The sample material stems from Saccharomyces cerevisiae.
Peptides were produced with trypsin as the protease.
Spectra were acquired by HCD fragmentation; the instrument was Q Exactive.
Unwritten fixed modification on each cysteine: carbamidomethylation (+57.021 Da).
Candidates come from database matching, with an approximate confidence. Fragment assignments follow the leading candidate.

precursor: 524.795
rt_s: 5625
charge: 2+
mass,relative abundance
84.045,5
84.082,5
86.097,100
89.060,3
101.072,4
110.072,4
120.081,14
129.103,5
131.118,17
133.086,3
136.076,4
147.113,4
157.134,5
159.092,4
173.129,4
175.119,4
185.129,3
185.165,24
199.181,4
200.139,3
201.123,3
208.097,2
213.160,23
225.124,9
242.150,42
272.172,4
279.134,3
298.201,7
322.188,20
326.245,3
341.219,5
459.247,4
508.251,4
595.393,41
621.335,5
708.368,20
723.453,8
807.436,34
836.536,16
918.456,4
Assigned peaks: 86.097 -> imm L/I; 242.150 -> b2; 807.436 -> y7; 708.368 -> y6; 322.188 -> y2; 120.081 -> imm F; 225.124 -> b2-NH3; 621.335 -> y5; 341.219 -> b3; 157.134 -> int LA-CO; 84.045 -> imm Q-NH3; 101.072 -> imm Q; 459.247 -> y8-H2O^2+; 173.129 -> int SL-CO; 508.251 -> y4; 175.119 -> y1; 201.123 -> int SL; 185.129 -> int LA
Candidates, best first:
  LQVSLADFR - 0.99
Modifications: none; Chemical formula: C47H77N13O14; Calculated monoisotopic mass: 1047.5713 Da; Explained intensity: 60%; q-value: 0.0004; Source protein: Pescadillo homolog (NOP7, P53261); Location: 25-33; Protein's organism: Saccharomyces cerevisiae; Precursor neutral mass: 1047.575 Da